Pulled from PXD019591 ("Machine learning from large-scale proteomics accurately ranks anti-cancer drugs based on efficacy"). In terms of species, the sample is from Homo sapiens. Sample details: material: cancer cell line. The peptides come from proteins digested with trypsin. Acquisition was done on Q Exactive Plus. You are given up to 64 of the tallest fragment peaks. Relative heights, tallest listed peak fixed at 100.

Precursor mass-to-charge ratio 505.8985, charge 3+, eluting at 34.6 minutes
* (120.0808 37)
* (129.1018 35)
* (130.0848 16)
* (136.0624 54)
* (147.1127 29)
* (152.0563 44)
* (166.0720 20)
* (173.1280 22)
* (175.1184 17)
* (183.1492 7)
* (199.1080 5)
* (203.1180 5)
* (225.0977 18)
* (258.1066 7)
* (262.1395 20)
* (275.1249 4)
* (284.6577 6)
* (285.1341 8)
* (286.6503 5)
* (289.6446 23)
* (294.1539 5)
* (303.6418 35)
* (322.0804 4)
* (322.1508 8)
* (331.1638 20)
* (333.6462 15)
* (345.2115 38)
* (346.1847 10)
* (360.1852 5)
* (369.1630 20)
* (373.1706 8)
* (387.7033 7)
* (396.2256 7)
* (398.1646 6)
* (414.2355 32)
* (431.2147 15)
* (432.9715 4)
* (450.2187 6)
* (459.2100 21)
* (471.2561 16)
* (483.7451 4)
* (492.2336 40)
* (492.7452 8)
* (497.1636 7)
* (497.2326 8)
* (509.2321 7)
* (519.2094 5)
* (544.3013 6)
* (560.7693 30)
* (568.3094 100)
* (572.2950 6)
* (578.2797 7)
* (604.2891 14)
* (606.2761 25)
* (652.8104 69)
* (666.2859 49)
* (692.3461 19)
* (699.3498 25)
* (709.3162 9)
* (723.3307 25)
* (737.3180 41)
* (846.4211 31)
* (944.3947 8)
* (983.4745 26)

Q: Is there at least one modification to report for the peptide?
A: Yes, the following: phosphorylation on S10.

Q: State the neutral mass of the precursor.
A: In daltons, 1514.674, from (m/z − 1.00728) × 3.

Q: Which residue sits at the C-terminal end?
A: Lysine [K].

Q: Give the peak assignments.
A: y6-H3PO4 (568.3094), y12-H3PO4^2+ (652.8104), y6 (666.2859), internal PSHHFM (737.3180), y3 (345.2115), imm. F (120.0808), y1-H2O (129.1018), y4-H3PO4 (414.2355), y8-H3PO4 (846.4211), y10-H3PO4^2+ (560.7693), y1 (147.1127), y9-H3PO4 (983.4745), internal PSHHF (606.2761), y7-H3PO4 (699.3498), internal PSHH (459.2100), internal SH (225.0977), y5-H3PO4 (471.2561), y1-NH3 (130.0848), y6^2+ (333.6462), y11-H3PO4^2+ (604.2891), y8 (944.3947), internal PSH (322.1508), internal HF (285.1341), a2 (183.1492), b5 (572.2950), y6-H3PO4^2+ (284.6577), a5 (544.3013), b6^2+ (360.1852), internal PT (199.1080), b5^2+ (286.6503), internal PGS[Phospho] (322.0804), internal HH (275.1249)

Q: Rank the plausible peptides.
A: IPSHHFMPGS[Phospho]PTK
Reliability: confident

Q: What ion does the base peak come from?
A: Ion: y6-H3PO4. m/z: 568.3094. Corresponds to the last 6 residues (PGSPTK), charge 1+ after loss of phosphoric acid.

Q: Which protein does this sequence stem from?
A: E3 ubiquitin-protein ligase MSL2 (MSL2, Q9HCI7), residues 438 to 450.

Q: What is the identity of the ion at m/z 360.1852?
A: m/z 360.1852 is labelled b6^2+, which refers to the first 6 residues (IPSHHF), charge 2+.